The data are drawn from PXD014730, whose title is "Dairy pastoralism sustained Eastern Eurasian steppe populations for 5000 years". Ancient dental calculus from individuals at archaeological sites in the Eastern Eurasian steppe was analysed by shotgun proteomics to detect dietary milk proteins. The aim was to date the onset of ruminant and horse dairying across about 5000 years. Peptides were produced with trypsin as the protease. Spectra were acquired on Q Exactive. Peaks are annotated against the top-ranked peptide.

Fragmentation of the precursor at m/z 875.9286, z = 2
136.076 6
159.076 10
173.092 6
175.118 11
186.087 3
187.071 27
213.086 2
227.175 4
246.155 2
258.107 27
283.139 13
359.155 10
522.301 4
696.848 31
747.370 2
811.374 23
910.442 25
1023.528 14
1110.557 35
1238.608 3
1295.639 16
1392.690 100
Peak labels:
175.118 → y1+
246.155 → y2+
522.301 → y4+
811.374 → y6+
910.442 → y7+
1023.528 → y8+
1110.557 → y9+
1238.608 → y10+
1295.639 → y11+
1392.690 → y12+
696.848 → y12++
747.370 → y13++
187.071 → b2+
258.107 → b3+
359.155 → b4+
159.076 → a2+
173.092 → AT internal
186.087 → GQ internal
283.139 → PGQ internal
136.076 → immonium Y
What it could be:
1. N[Deamidated]AATPGQSLVC[Carbamidomethyl]Q[Deamidated]YLAR (fairly confident)
Formula: C74H119N21O26S | Theoretical neutral mass: 1749.8356 Da | Intensity explained: 99% | Backbone bonds with an ion: 12 of 15